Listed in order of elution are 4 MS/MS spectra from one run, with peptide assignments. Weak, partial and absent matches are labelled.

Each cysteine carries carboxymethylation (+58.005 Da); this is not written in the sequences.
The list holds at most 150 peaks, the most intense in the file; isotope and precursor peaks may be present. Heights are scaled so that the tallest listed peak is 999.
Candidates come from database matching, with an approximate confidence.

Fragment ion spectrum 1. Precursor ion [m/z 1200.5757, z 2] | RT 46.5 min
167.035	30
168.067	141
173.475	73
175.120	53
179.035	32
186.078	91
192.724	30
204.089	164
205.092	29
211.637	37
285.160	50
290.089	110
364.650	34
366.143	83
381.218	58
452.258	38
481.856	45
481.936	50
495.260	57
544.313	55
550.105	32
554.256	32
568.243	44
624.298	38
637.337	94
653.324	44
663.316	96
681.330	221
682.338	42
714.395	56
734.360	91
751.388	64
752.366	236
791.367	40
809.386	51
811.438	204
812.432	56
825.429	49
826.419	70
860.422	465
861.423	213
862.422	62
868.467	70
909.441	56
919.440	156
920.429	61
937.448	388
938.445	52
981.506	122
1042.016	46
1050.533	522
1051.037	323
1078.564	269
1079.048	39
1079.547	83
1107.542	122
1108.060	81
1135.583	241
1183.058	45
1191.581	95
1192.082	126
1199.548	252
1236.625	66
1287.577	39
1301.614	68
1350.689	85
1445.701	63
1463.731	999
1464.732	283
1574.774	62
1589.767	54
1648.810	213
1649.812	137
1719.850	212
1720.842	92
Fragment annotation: 544.313 y5, 714.395 y7, 811.438 y8, 868.467 y9, 981.506 y10, 1078.564 y11, 1135.583 y12, 1236.625 y13, 1350.689 y15, 1463.731 y16, 1648.810 y18, 1719.850 y19, 860.422 y19(2+), 1050.533 y23(2+), 1079.048 y24(2+), 1107.542 y25(2+), 568.243 b7, 681.330 b8, 752.366 b9, 809.386 b10, 937.448 b11, 1445.701 y16-18, 1574.774 y17-17, 1042.016 y23-17(2+), 663.316 b8-18, 734.360 b9-18, 791.367 b10-18, 919.440 b11-18, 920.429 b11-17, 1191.581 precursor-18(2+), 285.160 int(QGV), 381.218 int(PP(+15.99)GI), 452.258 int(PP(+15.99)GIA), 682.338 b8 isotope, 938.445 b11 isotope, 1051.037 y23(2+) isotope, 1079.547 y24(2+) isotope, 1192.082 precursor-18(2+) isotope, 1464.732 y16 isotope, 1649.812 y18 isotope, 1720.842 y19 isotope
ID: GEGGPP(+15.99)GIAGQP(+15.99)GGTGPP(+15.99)GPP(+15.99)GP(+15.99)QGVK - 70%
Neutral mass: 2399.137 Da

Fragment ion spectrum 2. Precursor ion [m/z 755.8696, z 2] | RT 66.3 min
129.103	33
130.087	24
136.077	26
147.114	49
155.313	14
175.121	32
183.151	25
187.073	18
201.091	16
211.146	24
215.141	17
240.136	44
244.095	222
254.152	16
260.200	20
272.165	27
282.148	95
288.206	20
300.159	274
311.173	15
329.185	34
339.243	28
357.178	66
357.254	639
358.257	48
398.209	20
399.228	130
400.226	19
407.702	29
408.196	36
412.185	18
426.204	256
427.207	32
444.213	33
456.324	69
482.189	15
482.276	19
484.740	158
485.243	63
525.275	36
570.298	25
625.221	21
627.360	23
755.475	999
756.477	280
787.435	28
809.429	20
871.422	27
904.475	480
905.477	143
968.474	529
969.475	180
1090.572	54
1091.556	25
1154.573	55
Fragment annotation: 175.121 y1, 570.298 y6, 407.702 y8(2+), 871.422 y9, 968.474 y10, 484.740 y10(2+), 1154.573 y12, 187.073 b2, 244.095 b3, 357.178 b4, 444.213 b5, 904.475 y10-64, 1090.572 y12-64, 426.204 b5-18, 525.275 b6-18, 329.185 a4, 254.152 int(VPG), 427.207 b5-18 isotope, 485.243 y10(2+) isotope, 905.477 y10-64 isotope, 969.475 y10 isotope
ID: (+27.99)-SAGISVPGPM(+15.99)GPSGPR - 65% / S(+27.99)AGISVPGPM(+15.99)GPSGPR - 15% / (+27.99)-SAGISVPGP(+15.99)MGPSGPR - 5%
Same sequence; the site is what is uncertain.
Neutral mass: 1509.725 Da

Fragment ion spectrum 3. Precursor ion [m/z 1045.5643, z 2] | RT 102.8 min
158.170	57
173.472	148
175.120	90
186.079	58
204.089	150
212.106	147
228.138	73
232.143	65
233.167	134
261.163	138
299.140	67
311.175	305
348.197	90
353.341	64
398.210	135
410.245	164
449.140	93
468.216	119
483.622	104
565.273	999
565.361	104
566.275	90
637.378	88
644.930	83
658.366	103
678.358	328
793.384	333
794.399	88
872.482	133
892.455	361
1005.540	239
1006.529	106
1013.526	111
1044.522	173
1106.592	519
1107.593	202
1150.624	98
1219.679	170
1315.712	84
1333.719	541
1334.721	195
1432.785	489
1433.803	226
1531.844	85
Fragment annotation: 468.216 y4, 565.273 y5, 678.358 y6, 793.384 y7, 892.455 y8, 1005.540 y9, 1106.592 y10, 1219.679 y11, 1333.719 y12, 1432.785 y13, 1531.844 y14, 261.163 b2, 348.197 b3, 658.366 b6, 1315.712 y12-18, 233.167 a2, 212.106 int(PN), 228.138 int(NL), 299.140 int(SPN), 311.175 int(PNV), 398.210 int(SPNV), 410.245 int(PNVV), 637.378 int(PNVVNL), 566.275 y5 isotope, 1107.593 y10 isotope, 1334.721 y12 isotope
ID: IFSPNVVNLTLVDLPGM(+31.99)TK - 85%
Chemical formula: C94H156N22O29S
Precursor error: +0.5 ppm
Neutral mass: 2089.114 Da

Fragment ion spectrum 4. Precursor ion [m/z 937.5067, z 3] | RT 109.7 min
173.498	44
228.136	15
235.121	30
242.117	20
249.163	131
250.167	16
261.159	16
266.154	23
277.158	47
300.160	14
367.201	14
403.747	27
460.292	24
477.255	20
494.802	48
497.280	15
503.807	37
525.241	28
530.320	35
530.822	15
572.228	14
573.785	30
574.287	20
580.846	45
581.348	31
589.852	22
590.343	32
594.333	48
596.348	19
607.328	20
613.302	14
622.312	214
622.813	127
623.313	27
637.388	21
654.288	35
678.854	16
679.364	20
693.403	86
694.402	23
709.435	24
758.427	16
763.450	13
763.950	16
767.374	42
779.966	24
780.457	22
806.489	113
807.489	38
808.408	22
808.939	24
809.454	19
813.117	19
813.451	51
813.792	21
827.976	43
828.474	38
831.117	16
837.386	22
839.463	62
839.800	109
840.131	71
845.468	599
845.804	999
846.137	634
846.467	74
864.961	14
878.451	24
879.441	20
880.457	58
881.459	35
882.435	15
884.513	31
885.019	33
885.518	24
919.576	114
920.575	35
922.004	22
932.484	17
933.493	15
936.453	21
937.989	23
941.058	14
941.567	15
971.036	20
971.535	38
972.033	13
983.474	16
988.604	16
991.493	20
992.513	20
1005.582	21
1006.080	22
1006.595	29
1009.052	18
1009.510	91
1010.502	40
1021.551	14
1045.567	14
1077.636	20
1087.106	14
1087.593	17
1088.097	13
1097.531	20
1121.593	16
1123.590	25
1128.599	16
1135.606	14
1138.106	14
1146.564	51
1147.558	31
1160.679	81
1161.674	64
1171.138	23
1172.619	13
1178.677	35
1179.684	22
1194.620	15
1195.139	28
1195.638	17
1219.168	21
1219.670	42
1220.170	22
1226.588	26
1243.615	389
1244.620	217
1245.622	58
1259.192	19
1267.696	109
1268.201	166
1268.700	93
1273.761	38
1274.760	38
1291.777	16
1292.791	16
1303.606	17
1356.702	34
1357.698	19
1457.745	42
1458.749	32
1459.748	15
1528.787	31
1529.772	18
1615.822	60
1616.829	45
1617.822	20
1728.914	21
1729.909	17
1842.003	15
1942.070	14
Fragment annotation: 261.159 y2, 525.241 y4, 654.288 y5, 767.374 y6, 880.457 y7, 1009.510 y8, 1146.564 y9, 573.785 y9(2+), 1243.615 y10, 622.312 y10(2+), 1356.702 y11, 678.854 y11(2+), 1457.745 y12, 1528.787 y13, 1615.822 y14, 808.408 y14(2+), 1728.914 y15, 864.961 y15(2+), 1842.003 y16, 971.036 y17(2+), 1219.168 y22(2+), 813.117 y22(3+), 1267.696 y23(2+), 845.468 y23(3+), 277.158 b2, 991.493 y8-18, 1226.588 y10-17, 613.302 y10-18(2+), 1259.192 y23-17(2+), 249.163 a2, 266.154 int(PPA), 367.201 int(PPAT), 477.255 int(LPHE), 497.280 int(PATQV), 594.333 int(PPATQV), 596.348 int(PATQVV), 250.167 a2 isotope, 574.287 y9(2+) isotope, 622.813 y10(2+) isotope, 623.313 y10(2+) 2nd isotope, 813.451 y22(3+) isotope, 813.792 y22(3+) 2nd isotope, 845.804 y23(3+) isotope, 846.137 y23(3+) 2nd isotope, 846.467 y23(3+) 3rd isotope, 881.459 y7 isotope, 971.535 y17(2+) isotope, 972.033 y17(2+) 2nd isotope, 1147.558 y9 isotope, 1219.670 y22(2+) isotope, 1220.170 y22(2+) 2nd isotope, 1244.620 y10 isotope, 1245.622 y10 2nd isotope, 1268.201 y23(2+) isotope, 1268.700 y23(2+) 2nd isotope, 1357.698 y11 isotope, 1458.749 y12 isotope, 1459.748 y12 2nd isotope, 1616.829 y14 isotope, 1617.822 y14 2nd isotope, 1729.909 y15 isotope
ID: YLPPATQVVLISATLPHEILEM(+31.99)TNK - 90%
Chemical formula: C127H208N30O39S
Precursor error: +1.7 ppm
Neutral mass: 2809.498 Da

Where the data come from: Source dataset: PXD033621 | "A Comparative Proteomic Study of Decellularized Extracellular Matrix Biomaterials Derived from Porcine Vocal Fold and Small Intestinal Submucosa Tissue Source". Organism of origin: Sus scrofa. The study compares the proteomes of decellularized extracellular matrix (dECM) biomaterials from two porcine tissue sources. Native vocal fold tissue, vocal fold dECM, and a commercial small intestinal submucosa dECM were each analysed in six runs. Vocal fold dECM made by NaCl lysis, nuclease and isopropanol washes, then cryomilling. Lysates run as a single stacking gel band, reduced with DTT, alkylated with iodoacetic acid, trypsin digested. Nano-LC C18 3 h gradient, Orbitrap Fusion, HCD top speed. Experimental condition: material: small intestinal submucosa; treatment: decellularized (commercial). Enzymatic digestion was performed using trypsin. Analysis was carried out on Orbitrap Fusion.